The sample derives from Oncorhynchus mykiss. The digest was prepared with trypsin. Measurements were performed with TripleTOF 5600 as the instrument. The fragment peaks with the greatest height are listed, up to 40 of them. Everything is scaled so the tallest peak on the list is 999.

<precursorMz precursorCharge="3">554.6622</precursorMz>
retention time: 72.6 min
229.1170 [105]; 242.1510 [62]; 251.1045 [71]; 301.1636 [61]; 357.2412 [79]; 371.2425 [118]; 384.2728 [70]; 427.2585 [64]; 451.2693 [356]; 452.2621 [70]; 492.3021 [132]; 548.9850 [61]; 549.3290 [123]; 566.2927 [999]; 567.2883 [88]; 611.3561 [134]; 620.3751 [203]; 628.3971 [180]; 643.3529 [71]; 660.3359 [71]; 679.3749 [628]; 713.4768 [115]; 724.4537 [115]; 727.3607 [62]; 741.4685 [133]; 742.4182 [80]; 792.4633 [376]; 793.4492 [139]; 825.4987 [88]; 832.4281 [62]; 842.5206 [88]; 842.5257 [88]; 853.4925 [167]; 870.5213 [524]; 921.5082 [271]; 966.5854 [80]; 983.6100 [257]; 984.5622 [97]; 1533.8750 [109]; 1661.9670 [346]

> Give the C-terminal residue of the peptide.
Arginine, i.e. R.

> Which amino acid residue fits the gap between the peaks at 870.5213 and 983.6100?
Measured gap 113.0887 versus residue mass 113.0841: a match to leucine or isoleucine (L/I).

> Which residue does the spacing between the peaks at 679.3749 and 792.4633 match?
Taking the difference yields 113.0884, in agreement with leucine or isoleucine (L/I), residue mass 113.0841.

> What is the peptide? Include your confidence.
KVRPFIELIDYLR
Conf.: 0.99

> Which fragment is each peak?
| m/z | ion |
|---|---|
| 229.1170 | ID internal |
| 371.2425 | b6(2+) |
| 384.2728 | b3 |
| 427.2585 | b7-NH3(2+) |
| 451.2693 | y3 |
| 492.3021 | b8(2+) |
| 548.9850 | precursor-NH3(3+) |
| 566.2927 | y4 |
| 611.3561 | b5-NH3 |
| 628.3971 | b5 |
| 679.3749 | y5 |
| 724.4537 | b6-NH3 |
| 741.4685 | b6 |
| 792.4633 | y6 |
| 842.5257 | a7 |
| 853.4925 | b7-NH3 |
| 870.5213 | b7 |
| 921.5082 | y7 |
| 966.5854 | b8-NH3 |
| 983.6100 | b8 |
| 1533.8750 | y12 |
| 1661.9670 | precursor |

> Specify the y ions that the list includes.
y3, y4, y5, y6, y7 and y12.

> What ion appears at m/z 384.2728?
The peak at m/z 384.2728 is assigned to b3, which represents the first 3 residues (KVR), charge 1+.

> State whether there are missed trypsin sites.
1, on the C-terminal side of K1.

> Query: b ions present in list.
b3, b5, b6, b7 and b8.